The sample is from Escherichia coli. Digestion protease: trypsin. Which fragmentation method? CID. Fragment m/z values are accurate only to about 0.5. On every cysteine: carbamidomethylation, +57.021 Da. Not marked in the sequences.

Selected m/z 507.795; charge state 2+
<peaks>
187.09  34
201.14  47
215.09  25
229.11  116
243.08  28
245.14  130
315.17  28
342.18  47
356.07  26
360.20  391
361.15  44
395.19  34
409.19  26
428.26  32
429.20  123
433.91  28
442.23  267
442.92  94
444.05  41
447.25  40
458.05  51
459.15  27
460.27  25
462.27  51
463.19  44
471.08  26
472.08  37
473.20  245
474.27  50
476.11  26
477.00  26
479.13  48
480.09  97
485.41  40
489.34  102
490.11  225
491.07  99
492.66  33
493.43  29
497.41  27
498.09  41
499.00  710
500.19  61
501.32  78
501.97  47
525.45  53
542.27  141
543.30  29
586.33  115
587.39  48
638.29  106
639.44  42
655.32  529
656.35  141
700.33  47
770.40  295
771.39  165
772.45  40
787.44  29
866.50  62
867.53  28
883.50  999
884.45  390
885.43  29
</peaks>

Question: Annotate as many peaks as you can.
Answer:
m/z 245.14: y(2)
m/z 360.20: y(3)
m/z 473.20: y(4)
m/z 586.33: y(5)
m/z 700.33: y(6)
m/z 787.44: y(7)
m/z 315.17: b(4)
m/z 429.20: b(5)
m/z 542.27: b(6)
m/z 655.32: b(7)
m/z 770.40: b(8)
m/z 883.50: b(9)
m/z 342.18: y(3)-H2O
m/z 638.29: b(7)-NH3
m/z 866.50: b(9)-NH3
m/z 499.00: prec-H2O^2+
m/z 361.15: y(3) isotope
m/z 474.27: y(4) isotope
m/z 543.30: b(6) isotope
m/z 587.39: y(5) isotope
m/z 639.44: b(7)-NH3 isotope
m/z 656.35: b(7) isotope
m/z 771.39: b(8) isotope
m/z 867.53: b(9)-NH3 isotope
m/z 884.45: b(9) isotope

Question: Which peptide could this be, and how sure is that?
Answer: AGVSNLLDIL
Probability: 99%

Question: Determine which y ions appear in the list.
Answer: y2, y3, y4, y5, y6 and y7.

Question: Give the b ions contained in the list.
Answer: b4, b5, b6, b7, b8 and b9.